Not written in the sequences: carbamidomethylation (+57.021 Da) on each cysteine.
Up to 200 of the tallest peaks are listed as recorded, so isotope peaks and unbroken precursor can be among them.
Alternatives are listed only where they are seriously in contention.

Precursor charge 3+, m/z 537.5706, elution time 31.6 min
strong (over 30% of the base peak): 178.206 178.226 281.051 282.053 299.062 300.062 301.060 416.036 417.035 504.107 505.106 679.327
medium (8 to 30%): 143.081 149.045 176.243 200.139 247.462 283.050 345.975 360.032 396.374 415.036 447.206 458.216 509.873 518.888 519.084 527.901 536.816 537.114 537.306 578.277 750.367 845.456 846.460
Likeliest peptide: CEK(gg)EEAATQSSEK (0.90)
Molecular formula: C62H103N19O29S
Calculated monoisotopic mass: 1609.6890 Da
Mass error: +0.6 ppm
Intensity explained: 7%
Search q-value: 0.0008
Assignments:
578.28 → y5+
679.33 → y6+
750.37 → y7+

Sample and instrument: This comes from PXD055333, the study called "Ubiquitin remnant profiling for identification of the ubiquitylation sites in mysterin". Species: Homo sapiens. Digestion enzyme: trypsin. MS instrument: Orbitrap Fusion Lumos | fragmentation: HCD.